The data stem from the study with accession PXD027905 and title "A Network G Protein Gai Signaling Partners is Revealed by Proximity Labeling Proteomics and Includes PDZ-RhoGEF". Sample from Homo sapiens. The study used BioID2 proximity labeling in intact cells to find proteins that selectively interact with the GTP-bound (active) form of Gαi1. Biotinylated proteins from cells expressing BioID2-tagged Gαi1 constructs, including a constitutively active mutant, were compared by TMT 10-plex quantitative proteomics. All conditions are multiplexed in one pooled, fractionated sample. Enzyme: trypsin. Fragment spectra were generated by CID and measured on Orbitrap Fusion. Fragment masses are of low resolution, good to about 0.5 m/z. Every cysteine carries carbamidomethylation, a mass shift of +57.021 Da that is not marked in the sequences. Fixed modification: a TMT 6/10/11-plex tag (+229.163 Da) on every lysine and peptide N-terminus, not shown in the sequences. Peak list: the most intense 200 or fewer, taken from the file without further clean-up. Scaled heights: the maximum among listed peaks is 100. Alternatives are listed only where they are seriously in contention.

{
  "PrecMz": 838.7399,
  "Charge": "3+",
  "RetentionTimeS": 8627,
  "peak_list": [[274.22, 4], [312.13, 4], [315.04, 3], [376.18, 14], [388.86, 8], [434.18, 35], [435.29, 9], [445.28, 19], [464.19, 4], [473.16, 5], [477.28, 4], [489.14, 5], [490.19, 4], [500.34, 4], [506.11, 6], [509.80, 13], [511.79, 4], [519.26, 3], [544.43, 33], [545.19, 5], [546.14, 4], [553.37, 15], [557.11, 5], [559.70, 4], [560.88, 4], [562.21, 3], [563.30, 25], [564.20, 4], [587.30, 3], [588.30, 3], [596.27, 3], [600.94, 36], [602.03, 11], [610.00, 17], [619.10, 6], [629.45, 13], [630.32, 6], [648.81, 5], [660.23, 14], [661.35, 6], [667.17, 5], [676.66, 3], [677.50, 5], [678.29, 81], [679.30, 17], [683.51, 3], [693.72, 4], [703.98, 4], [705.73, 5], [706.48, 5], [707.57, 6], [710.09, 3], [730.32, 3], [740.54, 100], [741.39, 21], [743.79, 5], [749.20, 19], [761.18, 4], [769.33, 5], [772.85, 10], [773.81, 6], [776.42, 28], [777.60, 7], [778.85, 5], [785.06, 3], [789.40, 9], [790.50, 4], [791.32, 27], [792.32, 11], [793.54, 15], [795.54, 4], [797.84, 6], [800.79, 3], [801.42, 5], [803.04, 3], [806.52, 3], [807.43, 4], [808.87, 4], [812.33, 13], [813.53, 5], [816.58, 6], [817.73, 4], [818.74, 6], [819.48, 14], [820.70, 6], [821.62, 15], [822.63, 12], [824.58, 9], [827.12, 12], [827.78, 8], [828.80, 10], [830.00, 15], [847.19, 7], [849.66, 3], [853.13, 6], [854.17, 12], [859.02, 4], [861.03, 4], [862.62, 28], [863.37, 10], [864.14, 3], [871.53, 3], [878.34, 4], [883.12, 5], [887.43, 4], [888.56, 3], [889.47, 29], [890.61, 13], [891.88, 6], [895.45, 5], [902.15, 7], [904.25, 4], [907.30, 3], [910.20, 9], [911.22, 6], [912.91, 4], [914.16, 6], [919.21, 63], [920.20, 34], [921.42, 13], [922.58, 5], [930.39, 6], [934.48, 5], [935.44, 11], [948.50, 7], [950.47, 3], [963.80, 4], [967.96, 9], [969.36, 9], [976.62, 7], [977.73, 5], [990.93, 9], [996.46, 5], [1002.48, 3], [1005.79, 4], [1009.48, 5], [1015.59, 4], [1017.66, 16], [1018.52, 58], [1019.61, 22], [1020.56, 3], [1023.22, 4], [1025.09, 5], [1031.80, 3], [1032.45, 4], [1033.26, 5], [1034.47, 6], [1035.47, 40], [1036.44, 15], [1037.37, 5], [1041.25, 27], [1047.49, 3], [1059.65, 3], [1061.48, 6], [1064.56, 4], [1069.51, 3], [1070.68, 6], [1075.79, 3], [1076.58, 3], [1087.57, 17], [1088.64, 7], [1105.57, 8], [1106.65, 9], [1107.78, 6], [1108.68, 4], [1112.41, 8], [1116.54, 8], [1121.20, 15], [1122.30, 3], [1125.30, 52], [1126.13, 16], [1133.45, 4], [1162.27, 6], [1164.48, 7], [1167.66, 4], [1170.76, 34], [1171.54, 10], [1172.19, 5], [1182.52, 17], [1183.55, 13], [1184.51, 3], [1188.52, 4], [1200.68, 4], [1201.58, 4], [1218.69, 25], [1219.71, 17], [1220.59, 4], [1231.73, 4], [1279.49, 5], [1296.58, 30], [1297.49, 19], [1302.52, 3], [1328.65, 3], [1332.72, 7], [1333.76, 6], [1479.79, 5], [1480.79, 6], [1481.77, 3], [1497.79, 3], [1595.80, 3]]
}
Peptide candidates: {"AAQEFLESLNFDEIDECVR": "99%"}
Modifications: only the fixed ones
Elemental formula: C106[13C]4H169N26[15N]O38S
Explained intensity: 48%
Bond coverage: 15 of 18
From protein: Unconventional myosin-X (MYO10, Q9HD67)
Residues: 937-955
Neutral mass: 2513.198 Da
Order taken from the database: A1-Q3, D12-E13
Interpreted peaks: 740.54 -> b11(2+) | 678.29 -> y5 | 919.21 -> b14(2+) | 1018.52 -> b7 | 1035.47 -> y8 | 600.94 -> b9-H2O(2+) | 434.18 -> y3 | 1170.76 -> b18(2+) | 1296.58 -> y10 | 889.47 -> b6 | 776.42 -> b5 | 862.62 -> b13(2+) | 1041.25 -> b16(2+) | 791.32 -> y6 | 563.30 -> y4 | 1218.69 -> b9 | 1019.61 -> b7 M+1 | 1297.49 -> y10 M+1 | 749.20 -> y12(2+) | 1087.57 -> b8-H2O | 679.30 -> y5 M+1 | 610.00 -> b9(2+) | 1182.52 -> y9 | 1219.71 -> b9 M+1 | 1036.44 -> y8 M+1 | 1121.20 -> b17(2+) | 629.45 -> b4 | 890.61 -> b6 M+1 | 1183.55 -> y9 M+1 | 792.32 -> y6 M+1 | 910.20 -> b14-H2O(2+) | 435.29 -> y3 M+1 | 1105.57 -> b8 | 1332.72 -> b10 | 777.60 -> b5 M+1 | 630.32 -> b4 M+1 | 1333.76 -> b10 M+1 | 1480.79 -> b11 M+1 | 1479.79 -> b11 | 500.34 -> b3 | 564.20 -> y4 M+1 | 274.22 -> y2 | 871.53 -> b6-H2O